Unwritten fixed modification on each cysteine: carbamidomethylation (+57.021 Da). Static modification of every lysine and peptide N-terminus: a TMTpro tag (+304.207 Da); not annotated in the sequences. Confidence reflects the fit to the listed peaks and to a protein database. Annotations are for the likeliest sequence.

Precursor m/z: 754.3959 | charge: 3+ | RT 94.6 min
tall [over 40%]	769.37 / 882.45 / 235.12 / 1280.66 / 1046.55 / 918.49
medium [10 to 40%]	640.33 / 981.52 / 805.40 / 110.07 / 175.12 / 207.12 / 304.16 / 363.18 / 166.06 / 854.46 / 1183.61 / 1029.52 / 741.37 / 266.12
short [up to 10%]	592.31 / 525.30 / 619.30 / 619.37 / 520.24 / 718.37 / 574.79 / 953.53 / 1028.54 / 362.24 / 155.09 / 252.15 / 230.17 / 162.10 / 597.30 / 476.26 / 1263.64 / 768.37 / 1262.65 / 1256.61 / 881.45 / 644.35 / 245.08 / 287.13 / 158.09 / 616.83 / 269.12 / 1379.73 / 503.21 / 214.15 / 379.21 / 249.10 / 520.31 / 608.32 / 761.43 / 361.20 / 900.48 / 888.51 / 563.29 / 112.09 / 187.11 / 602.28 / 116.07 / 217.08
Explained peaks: y1 +R (175.12) | y2 +E (304.16) | y4 +SE (520.24) | y5 +V (619.30) | y6 +V (718.37) | y7 +S (805.40) | y8 +I (918.49) | y9 +Q (1046.55) | y10 +H (1183.61) | y10 2+ (592.31) | y11 +P (1280.66) | y12 +V (1379.73) | b1 +G (362.24) | b2 +Y (525.30) | b3 +D (640.33) | b4 +E (769.37) | b5 +L (882.45) | b6 +V (981.52) | b8 2+ +PH (608.32) | y1-NH3 (158.09) | y2-NH3 (287.13) | y4-NH3 (503.21) | y5-NH3 (602.28) | y8-H2O (900.48) | y9-H2O (1028.54) | y9-NH3 (1029.52) | y11-H2O (1262.65) | y11-NH3 (1263.64) | a4 (741.37) | a5 (854.46) | a6 (953.53) | int(SV) (187.11) | int(PH-CO) (207.12) | int(SE) (217.08) | int(PH) (235.12) | int(DE) (245.08) | int(HQ) (266.12) | int(PHQ) (363.18) | int(HQI) (379.21) | int(PHQI) (476.26) | int(PHQIS) (563.29) | immonium H (110.07) | immonium R-NH3 (112.09)
Candidates, best first:
1. GYDELVPHQISVVSEER, probability 0.99
PTMs: only the fixed ones
Theoretical neutral mass: 2260.1660 Da
Mass error: -0.1 ppm
Bonds covered: 15 of 16
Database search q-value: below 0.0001
Protein's organism: Homo sapiens
Order not shown by the fragments: S14-E15

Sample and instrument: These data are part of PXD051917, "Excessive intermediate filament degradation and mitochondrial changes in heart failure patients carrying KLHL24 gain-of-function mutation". The sample analysed here came from Homo sapiens. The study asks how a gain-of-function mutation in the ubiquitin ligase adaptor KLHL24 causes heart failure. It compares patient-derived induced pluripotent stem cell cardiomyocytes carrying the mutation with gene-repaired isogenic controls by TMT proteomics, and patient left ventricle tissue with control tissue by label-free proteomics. The peptides come from proteins digested with trypsin. Instrument: Orbitrap Exploris 480; fragmentation: HCD.